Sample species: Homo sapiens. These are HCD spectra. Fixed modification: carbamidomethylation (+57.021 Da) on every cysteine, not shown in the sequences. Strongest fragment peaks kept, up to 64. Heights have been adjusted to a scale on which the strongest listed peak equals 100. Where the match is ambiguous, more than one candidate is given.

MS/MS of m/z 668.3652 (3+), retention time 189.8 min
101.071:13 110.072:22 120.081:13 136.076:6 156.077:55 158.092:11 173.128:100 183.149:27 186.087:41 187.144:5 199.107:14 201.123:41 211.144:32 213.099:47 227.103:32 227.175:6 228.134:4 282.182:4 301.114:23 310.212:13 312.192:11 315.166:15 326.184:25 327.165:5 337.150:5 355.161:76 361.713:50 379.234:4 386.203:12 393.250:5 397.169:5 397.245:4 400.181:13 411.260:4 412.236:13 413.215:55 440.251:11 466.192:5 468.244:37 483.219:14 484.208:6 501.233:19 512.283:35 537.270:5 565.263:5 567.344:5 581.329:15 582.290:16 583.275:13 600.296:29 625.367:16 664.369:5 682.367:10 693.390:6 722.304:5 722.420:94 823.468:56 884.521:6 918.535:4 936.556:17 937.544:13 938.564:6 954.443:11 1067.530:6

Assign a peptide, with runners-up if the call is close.
SLNADVPEQLITPLVSLGH - 99%

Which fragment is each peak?
y(1) at 156.077; y(2) at 213.099; y(3) at 326.184; y(4) at 413.215; y(5) at 512.283; y(6) at 625.367; y(7) at 722.420; y(7)^2+ at 361.713; y(8) at 823.468; y(8)^2+ at 412.236; y(9) at 936.556; b(2) at 201.123; b(3) at 315.166; b(4) at 386.203; b(5) at 501.233; b(6) at 600.296; b(10) at 1067.530; y(9)-H2O at 918.535; y(13)-H2O^2+ at 693.390; b(5)-H2O at 483.219; b(5)-NH3 at 484.208; b(6)-H2O at 582.290; b(6)-NH3 at 583.275; a(2) at 173.128; int(NA-CO) at 158.092; int(PL-CO) at 183.149; int(NA) at 186.087; int(TP) at 199.107; int(PL) at 211.144; int(PE) at 227.103; int(LI) at 227.175; int(LN) at 228.134; int(NAD) at 301.114; int(PLV) at 310.212; int(ITP) at 312.192; int(PEQ-H2O) at 337.150; int(PEQ) at 355.161; int(PLVS) at 397.245; int(NADV) at 400.181; int(TPLV) at 411.260; int(PEQL) at 468.244; int(PEQLI) at 581.329; immonium Q at 101.071; immonium H at 110.072

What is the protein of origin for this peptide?
Sister chromatid cohesion protein PDS5 homolog A (PDS5A, Q29RF7), residues 764 to 782.